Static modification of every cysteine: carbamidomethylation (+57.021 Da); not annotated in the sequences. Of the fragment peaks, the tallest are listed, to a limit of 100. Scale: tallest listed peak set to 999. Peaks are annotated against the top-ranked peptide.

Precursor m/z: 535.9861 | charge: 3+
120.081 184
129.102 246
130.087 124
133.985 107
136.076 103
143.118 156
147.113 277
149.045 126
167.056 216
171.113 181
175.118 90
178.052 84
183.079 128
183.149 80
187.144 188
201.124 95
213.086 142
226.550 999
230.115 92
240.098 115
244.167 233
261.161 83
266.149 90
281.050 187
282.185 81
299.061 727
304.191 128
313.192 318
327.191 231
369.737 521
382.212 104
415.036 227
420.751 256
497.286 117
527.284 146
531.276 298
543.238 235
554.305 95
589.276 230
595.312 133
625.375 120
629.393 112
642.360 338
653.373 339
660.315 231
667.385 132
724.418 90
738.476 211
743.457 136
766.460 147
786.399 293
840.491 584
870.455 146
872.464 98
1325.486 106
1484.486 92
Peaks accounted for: 147.113 y1 +K, 629.393 y6, 840.491 y8 +PN, 420.751 y8++, 497.286 b4, 554.305 b5 +G, 653.373 b6 +V, 327.191 b6++, 766.460 b7 +L, 129.102 y1-H2O, 130.087 y1-NH3, 625.375 a6
Proposed peptide: RKPDGVLPNGLNVVK
Conf.: strong, 90%
Mods: none
Molecular formula: C71H124N22O20
Share of listed intensity explained: 23%
Bond coverage: 6 of 14
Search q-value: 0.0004

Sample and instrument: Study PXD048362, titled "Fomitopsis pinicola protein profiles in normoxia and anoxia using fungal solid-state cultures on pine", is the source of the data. The sample is from Fomitopsis pinicola. Peptides were generated by digestion with trypsin. Instrument: Orbitrap Exploris 480.